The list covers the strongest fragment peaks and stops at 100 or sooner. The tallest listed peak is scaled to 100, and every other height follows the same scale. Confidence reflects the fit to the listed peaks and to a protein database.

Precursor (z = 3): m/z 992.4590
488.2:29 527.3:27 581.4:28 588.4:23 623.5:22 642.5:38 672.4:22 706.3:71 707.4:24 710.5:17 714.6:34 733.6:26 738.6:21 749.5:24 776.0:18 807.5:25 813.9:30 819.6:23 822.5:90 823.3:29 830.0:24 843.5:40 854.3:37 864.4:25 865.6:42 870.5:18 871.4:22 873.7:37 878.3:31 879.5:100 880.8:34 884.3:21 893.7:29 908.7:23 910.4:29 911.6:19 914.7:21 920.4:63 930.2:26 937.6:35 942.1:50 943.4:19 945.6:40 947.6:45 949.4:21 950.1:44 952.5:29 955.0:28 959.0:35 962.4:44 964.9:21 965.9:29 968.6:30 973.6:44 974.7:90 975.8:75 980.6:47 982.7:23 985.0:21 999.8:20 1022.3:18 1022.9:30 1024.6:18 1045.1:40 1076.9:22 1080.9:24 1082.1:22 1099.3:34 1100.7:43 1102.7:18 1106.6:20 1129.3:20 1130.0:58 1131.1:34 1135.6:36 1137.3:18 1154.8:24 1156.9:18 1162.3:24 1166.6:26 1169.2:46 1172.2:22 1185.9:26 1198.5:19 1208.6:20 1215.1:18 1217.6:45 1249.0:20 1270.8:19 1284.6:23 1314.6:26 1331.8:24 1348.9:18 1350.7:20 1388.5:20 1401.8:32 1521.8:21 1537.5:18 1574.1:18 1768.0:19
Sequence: FVPAENDSILMNPAQDGEVQ(+0.98)LSQNDDK [long shot] or FVPAENDSILMNPAQ(+0.98)DGEVQLSQNDDK [long shot] or FVPAENDSILMN(+0.98)PAQDGEVQLSQNDDK [long shot] or FVPAENDSILMNPAQDGEVQLSQNDDK isolated at M+1 [long shot]
Explained peaks (first sequence): 706.3 [y6], 1217.6 [b11], 973.6 [b9], 945.6 [y17^2], 1135.6 [b21^2], 714.6 [b13^2], 1314.6 [b12-17], 1331.8 [b12], 707.4 [y6 M+1], 819.6 [y7], 964.9 [b18^2]

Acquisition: Species sampled: Homo sapiens. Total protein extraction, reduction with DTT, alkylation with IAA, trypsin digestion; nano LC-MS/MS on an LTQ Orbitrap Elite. Sample conditions: strain: HUVEC; material: cells. Protein cleavage by trypsin. Precursors were fragmented using CID; instrument: LTQ Orbitrap Elite. Fragments were measured at unit resolution, so match them within 0.5 m/z.